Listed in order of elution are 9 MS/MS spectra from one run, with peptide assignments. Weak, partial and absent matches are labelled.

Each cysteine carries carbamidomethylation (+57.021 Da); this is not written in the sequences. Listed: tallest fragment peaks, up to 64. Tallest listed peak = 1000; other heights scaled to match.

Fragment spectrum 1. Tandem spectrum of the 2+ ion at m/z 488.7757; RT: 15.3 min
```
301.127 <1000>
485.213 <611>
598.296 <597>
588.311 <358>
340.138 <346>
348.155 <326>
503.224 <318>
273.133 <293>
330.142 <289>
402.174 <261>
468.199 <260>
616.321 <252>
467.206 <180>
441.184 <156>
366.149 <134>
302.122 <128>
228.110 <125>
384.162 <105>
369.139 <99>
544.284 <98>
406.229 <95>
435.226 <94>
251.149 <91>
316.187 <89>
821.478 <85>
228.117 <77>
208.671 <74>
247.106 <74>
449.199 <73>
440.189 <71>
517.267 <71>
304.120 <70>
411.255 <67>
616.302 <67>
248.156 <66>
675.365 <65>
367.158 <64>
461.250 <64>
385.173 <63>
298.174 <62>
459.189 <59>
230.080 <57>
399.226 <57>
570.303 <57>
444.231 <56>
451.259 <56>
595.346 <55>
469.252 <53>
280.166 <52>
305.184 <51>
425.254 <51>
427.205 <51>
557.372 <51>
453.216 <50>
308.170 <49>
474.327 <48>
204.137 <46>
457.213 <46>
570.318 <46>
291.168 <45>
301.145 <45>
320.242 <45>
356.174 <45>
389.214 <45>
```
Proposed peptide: HYTTILTK (0.45); else HYTTLLTK (0.45)
Leucine and isoleucine cannot be told apart here.
Interpreted peaks, assuming the first:
248.16	y2
273.13	a2
301.13	b2
384.16	b3-18
402.17	b3
474.33	y4
485.21	b4-18
503.22	b4
557.37	y5-18
588.31	a5
598.30	b5-18
616.30	b5
821.48	y7-18

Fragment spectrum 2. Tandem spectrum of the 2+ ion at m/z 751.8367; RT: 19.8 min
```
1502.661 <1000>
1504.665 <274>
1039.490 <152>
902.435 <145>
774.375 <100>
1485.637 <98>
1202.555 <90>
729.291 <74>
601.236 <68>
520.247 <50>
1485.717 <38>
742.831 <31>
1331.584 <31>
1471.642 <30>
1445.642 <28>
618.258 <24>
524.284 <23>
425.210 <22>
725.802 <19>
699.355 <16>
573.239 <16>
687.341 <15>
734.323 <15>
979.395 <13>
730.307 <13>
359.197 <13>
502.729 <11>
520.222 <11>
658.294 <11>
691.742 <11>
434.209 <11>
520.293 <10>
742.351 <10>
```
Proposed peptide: GNEYHQSYVSYR (0.99)
Elemental formula: C66H91N19O22; Error: +0.2 ppm; Bonds covered: 9 of 11
Interpreted peaks:
425.21	y3
520.25	y8^2+
524.28	y4
573.24	a5
601.24	b5
687.34	y5
729.29	b6
742.83	precursor-18^2+
774.38	y6
902.44	y7
979.40	b8
1039.49	y8
1202.56	y9
1331.58	y10
1445.64	y11
1502.66	precursor

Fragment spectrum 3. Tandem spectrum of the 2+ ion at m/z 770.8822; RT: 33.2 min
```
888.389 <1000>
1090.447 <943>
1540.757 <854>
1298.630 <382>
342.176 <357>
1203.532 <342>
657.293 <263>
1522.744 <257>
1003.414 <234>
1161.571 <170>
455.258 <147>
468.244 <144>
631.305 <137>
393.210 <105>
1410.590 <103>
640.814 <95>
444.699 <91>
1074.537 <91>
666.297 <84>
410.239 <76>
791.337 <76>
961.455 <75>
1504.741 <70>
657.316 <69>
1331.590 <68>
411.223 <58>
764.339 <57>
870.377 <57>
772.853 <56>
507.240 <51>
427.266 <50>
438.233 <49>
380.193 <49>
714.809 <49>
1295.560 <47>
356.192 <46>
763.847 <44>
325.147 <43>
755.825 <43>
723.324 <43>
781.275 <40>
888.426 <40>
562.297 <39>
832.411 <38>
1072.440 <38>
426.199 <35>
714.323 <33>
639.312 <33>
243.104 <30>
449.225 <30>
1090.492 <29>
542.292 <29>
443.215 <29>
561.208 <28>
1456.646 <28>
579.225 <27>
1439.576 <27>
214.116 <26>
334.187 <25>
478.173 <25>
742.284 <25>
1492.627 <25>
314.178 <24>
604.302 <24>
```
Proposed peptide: EIHSLEEVNTVDR (0.90)
Elemental formula: C64H105N19O25; Error: -2.0 ppm; Bonds covered: 6 of 12
Interpreted peaks:
380.19	b3
562.30	b5-18
604.30	y5
640.81	y11-18^2+
832.41	y7
961.46	y8
1074.54	y9
1161.57	y10
1298.63	y11
1540.76	precursor

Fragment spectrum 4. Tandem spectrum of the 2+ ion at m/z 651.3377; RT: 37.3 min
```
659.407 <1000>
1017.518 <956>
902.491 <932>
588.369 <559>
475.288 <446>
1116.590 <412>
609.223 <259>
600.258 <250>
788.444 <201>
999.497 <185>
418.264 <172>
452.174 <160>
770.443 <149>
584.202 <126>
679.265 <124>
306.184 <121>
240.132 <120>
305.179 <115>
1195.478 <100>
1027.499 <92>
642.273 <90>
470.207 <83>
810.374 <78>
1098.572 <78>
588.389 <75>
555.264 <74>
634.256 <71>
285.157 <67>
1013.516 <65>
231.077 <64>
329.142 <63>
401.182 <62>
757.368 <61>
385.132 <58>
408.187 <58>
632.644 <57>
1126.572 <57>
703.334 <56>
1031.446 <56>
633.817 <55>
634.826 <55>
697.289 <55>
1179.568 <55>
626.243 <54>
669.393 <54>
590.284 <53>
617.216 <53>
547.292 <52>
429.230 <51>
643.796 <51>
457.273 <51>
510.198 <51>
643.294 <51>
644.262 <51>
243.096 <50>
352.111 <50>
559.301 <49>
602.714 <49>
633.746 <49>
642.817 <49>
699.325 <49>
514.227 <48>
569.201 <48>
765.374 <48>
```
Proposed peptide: ANVDNEALGLTGK (0.99)
Elemental formula: C54H92N16O21; Error: -1.1 ppm; Bonds covered: 9 of 12
Interpreted peaks:
285.16	b3
305.18	y3
329.14	internal NVD
418.26	y4
457.27	y5-18
475.29	y5
514.23	b5
588.37	y6
626.24	b6-17
642.82	precursor-17^2+
659.41	y7
697.29	b7-17
770.44	y8-18
788.44	y8
810.37	b8-17
902.49	y9
999.50	y10-18
1017.52	y10
1098.57	y11-18
1116.59	y11

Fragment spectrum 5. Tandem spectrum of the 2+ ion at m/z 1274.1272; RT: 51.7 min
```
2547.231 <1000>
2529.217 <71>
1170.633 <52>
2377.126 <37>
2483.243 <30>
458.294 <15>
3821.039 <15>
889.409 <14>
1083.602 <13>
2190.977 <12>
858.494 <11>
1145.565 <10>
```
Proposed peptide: AVSQM(ox)VEQM(ox)NQVSPQATEVTLPK (0.90)
Elemental formula: C106H179N29O39S2; Error: +1.7 ppm; Bonds covered: 8 of 22
Interpreted peaks:
458.29	y4
858.49	y8
889.41	b8
1083.60	y10
1145.57	y20^2+
1170.63	y11
2190.98	b20
2377.13	y21
2547.23	precursor

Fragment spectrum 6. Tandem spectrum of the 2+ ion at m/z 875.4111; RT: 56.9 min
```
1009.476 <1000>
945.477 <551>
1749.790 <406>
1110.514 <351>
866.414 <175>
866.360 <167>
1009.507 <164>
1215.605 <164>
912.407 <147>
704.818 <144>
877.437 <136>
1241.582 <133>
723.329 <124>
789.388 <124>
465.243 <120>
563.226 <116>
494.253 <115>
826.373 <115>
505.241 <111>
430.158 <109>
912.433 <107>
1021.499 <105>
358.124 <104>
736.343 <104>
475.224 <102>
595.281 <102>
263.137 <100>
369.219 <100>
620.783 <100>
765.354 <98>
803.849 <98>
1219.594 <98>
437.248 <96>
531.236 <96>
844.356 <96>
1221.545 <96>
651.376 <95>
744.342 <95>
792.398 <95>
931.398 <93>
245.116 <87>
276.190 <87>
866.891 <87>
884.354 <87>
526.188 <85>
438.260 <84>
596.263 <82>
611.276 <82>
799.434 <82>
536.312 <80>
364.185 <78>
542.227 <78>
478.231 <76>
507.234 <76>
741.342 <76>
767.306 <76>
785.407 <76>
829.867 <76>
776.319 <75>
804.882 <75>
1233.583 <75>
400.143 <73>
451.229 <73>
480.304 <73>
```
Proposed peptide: VYFTETPDM(ox)NVYVR (0.90)
Elemental formula: C79H116N18O25S; Error: -0.2 ppm; Bonds covered: 6 of 13
Interpreted peaks:
263.14	b2
437.25	y3
505.24	y8^2+
536.31	y4
611.28	y10-18^2+
723.33	b6-18
741.34	b6
744.34	y12^2+
866.41	precursor-18^2+
866.89	precursor-17^2+
912.43	y7
945.48	y8-64
1009.48	y8
1110.51	y9
1221.55	y10-18

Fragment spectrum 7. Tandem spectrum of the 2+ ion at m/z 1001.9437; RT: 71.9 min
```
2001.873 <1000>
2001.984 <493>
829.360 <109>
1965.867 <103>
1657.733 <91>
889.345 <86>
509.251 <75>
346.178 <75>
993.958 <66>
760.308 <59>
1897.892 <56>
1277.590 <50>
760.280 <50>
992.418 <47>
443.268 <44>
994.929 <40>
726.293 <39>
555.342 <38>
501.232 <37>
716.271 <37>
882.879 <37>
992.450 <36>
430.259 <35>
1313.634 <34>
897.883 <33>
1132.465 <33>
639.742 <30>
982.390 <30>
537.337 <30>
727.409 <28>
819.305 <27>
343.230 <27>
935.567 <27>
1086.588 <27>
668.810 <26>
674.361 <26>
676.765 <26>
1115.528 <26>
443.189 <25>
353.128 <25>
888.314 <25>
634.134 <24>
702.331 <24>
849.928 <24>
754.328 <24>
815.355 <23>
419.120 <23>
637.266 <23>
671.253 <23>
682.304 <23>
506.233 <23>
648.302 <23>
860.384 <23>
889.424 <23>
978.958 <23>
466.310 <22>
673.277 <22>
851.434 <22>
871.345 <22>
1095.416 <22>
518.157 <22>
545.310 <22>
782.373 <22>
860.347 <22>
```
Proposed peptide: NKDNQCGIALYGCYPVM (0.90)
Elemental formula: C85H131N23O27S3; Error: -0.9 ppm; Bonds covered: 6 of 16
Interpreted peaks:
346.18	y3
501.23	b9^2+
509.25	y4
726.29	y6
760.31	b6
829.36	b14^2+
889.35	y7
1277.59	b11
1657.73	b14

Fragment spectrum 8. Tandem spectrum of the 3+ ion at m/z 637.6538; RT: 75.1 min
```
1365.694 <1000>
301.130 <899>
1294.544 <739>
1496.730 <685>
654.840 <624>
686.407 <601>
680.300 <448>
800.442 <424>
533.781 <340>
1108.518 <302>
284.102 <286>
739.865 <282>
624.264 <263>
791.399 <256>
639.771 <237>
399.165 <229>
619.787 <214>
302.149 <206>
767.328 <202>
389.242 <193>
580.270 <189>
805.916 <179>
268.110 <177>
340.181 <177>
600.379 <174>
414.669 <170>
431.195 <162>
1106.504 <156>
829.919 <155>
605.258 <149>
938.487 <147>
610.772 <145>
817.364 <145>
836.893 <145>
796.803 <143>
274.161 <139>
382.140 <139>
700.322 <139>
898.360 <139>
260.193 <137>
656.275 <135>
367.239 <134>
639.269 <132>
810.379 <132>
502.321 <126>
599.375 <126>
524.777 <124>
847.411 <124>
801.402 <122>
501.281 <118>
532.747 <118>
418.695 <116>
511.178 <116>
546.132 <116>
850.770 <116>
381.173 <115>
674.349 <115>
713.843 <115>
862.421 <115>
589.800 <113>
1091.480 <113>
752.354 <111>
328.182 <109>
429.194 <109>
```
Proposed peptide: WNIMGLEEHNSPLELK at M+1 (0.90)
Elemental formula: C85H132N22O26S; Bonds covered: 12 of 15
Interpreted peaks:
260.19	y2
284.10	b2-17
301.13	b2
389.24	y3
429.19	internal GLEE
431.20	internal MGLE
502.32	y4
524.78	y9-18^2+
533.78	y9^2+
589.80	y10-17^2+
599.38	y5
600.38	y5 isotope
654.84	y11^2+
674.35	y12-18^2+
686.41	y6
739.87	y13-18^2+
752.35	b13-18^2+
800.44	y7
817.36	b14-17^2+
862.42	y15^2+
1294.54	b11-17
1365.69	y12
1496.73	y13

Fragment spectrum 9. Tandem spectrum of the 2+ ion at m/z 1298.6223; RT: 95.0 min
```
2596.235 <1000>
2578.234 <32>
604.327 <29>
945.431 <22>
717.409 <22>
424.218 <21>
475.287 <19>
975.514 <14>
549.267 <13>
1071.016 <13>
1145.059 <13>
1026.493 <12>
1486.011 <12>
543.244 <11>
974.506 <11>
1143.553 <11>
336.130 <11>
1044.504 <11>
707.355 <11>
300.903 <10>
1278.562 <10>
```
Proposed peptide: FYLSEGFTVDFTNTADAIETINK (0.90)
Elemental formula: C118H174N26O40; Error: -3.1 ppm; Bonds covered: 8 of 22
Interpreted peaks:
424.22	b3
475.29	y4
604.33	y5
717.41	y6
945.43	b8
974.51	y9
975.51	y9 isotope
1026.49	b9-18
1044.50	b9
1143.55	y21^2+
2596.24	precursor

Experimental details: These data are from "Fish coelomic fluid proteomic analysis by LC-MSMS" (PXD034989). Enzymatic digestion was performed using trypsin. Recorded on timsTOF Pro.